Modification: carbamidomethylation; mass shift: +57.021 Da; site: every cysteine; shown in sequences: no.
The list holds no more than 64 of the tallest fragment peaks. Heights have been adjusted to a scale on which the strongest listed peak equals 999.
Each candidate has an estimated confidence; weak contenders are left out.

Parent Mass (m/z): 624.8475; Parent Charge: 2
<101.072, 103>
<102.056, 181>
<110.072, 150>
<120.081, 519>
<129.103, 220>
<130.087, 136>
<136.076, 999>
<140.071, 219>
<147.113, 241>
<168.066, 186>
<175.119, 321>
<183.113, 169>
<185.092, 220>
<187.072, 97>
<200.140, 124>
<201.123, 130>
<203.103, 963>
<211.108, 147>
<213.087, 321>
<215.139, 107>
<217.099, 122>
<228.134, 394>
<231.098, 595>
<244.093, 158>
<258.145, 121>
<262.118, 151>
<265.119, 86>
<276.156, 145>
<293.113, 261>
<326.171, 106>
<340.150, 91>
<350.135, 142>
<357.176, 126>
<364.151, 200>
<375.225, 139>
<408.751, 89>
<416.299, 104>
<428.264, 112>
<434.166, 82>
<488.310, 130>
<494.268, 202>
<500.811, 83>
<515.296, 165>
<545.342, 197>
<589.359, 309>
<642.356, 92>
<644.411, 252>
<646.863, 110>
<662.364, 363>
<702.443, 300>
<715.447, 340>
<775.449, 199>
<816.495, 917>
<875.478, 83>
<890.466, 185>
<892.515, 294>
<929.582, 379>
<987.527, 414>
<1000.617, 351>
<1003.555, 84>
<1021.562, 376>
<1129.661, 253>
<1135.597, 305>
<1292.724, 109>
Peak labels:
y1+ 147.113
y2+ 276.156
y3+ 375.225
y4+ 488.310
y5+ 589.359
y6+ 702.443
y7+ 892.515
y8+ 1021.562
y9+ 1135.597
b2+ 228.134
b3+ 357.176
y1-H2O+ 129.103
y1-NH3+ 130.087
y2-H2O+ 258.145
y8-H2O+ 1003.555
b2-NH3+ 211.108
b3-NH3+ 340.150
a2+ 200.140
int(NEW[Trp->Kynurenin]) 434.166
immonium E 102.056
Possible identities:
1. INEW[Trp->Kynurenin]LTLVEK, probable
PTMs: oxidation to kynurenine on W4
Molecular formula: C57H93N13O18
Theoretical neutral mass: 1247.6762 Da
Precursor error: +3.4 ppm
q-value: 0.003
Protein: Cytoplasmic dynein 1 heavy chain 1 (DYNC1H1, Q14204)
Position in protein: 1698-1707
Taxon: Homo sapiens
Measured neutral mass: 1247.680 Da

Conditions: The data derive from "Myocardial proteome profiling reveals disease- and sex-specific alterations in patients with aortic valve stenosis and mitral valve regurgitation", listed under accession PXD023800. The analysed material came from Homo sapiens. Left ventricular myocardial biopsies from patients with aortic valve stenosis, mitral valve regurgitation and healthy donor hearts were profiled by label-free proteomics to find disease- and sex-specific protein changes. Individual samples were measured on an Orbitrap Fusion, and a pooled reference peptide mix from all groups was measured on a Q Exactive HF-X. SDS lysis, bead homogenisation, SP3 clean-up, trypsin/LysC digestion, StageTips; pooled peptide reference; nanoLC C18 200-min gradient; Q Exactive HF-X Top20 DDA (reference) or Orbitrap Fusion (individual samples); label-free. Sample details: run type: pooled QC; method: Q Exactive HF-X, label-free data-dependent acquisition, unfractionated. Protease: trypsin. Fragmentation used: HCD.